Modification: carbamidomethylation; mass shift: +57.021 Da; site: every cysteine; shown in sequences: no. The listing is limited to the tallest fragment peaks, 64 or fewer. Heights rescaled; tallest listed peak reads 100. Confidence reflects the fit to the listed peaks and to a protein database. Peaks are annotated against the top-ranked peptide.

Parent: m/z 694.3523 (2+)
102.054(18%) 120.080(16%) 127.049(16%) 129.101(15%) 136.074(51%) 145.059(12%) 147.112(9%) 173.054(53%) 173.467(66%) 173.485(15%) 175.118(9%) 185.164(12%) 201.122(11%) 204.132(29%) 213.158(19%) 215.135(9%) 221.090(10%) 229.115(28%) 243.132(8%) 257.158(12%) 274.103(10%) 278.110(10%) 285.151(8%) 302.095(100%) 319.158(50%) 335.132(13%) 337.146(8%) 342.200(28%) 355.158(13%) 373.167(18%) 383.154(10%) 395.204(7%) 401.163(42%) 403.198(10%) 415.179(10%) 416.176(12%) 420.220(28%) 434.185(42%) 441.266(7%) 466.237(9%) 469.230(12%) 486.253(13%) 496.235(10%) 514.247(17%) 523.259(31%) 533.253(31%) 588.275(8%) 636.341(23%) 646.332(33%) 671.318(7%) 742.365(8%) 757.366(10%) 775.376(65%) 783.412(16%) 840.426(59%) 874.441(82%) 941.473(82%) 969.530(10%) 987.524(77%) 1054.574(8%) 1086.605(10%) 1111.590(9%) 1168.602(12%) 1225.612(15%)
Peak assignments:
y_1	147.112
y_2	204.132
y_3	319.158
y_4	434.185
y_5	533.253
y_6	646.332
y_7	775.376
y_8	874.441
y_9	987.524
y_10	1086.605
b_2	173.054
b_3	302.095
b_4	401.163
b_5	514.247
y_1-H2O	129.101
y_4-H2O	416.176
y_7-H2O	757.366
b_4-H2O	383.154
b_5-H2O	496.235
a_2	145.059
a_3	274.103
a_4	373.167
a_5	486.253
int VL-CO	185.164
int EV-CO	201.122
int VL	213.158
int EL-CO	215.135
int EV	229.115
int EL	243.132
int EVL	342.200
int EVLV	441.266
Imm-E	102.054
Match: GDEVLVELVDN[Deamidated]GK (confidence 99%)
Mods: deamidation on N11
Intensity explained: 59%
Protein match: Myosin-11-like isoform X1 (ROHU_015601, A0A498NNZ3)
Protein's organism: Labeo rohita
Neutral mass: 1386.690 Da
Residues whose order the peaks leave open: G1-D2

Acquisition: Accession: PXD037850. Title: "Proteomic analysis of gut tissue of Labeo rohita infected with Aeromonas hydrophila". Species sampled: Labeo rohita. Proteolysis was carried out with trypsin. These are HCD spectra acquired on Orbitrap Fusion.